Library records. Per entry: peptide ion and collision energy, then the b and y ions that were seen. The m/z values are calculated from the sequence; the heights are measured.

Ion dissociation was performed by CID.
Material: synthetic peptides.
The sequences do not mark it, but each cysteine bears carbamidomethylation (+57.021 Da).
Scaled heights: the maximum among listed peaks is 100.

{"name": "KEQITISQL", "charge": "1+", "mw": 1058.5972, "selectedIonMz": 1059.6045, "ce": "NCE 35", "peak_list": {"386.203": [4.0, "b3"], "499.287": [18.0, "b4"], "561.324": [2.0, "y5"], "600.335": [16.0, "b5"], "674.408": [4.0, "y6"], "713.419": [100.0, "b6"], "800.451": [35.0, "b7"], "802.467": [6.0, "y7"], "928.510": [80.0, "b8"], "931.509": [3.0, "y8"]}}

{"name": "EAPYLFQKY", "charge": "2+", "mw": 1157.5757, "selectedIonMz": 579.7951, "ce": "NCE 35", "peak_list": {"182.081": [5.0, "y1"], "201.087": [2.0, "b2"], "310.176": [12.0, "y2"], "438.235": [23.0, "y3"], "479.755": [100.0, "y7 2+"], "489.258": [5.0, "b8 2+"], "585.303": [10.0, "y4"], "698.387": [9.0, "y5"], "721.356": [3.0, "b6"], "849.414": [4.0, "b7"], "861.451": [2.0, "y6"], "958.503": [10.0, "y7"], "977.509": [4.0, "b8"]}}

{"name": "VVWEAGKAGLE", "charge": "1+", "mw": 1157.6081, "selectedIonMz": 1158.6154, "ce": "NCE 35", "peak_list": {"385.223": [3.0, "b3"], "514.266": [15.0, "b4"], "517.298": [7.0, "y5"], "574.320": [20.0, "y6"], "585.303": [18.0, "b5"], "642.325": [22.0, "b6"], "645.357": [19.0, "y7"], "770.420": [22.0, "b7"], "774.399": [6.0, "y8"], "841.457": [88.0, "b8"], "898.478": [26.0, "b9"], "960.479": [26.0, "y9"], "1011.562": [100.0, "b10"], "1059.547": [1.0, "y10"]}}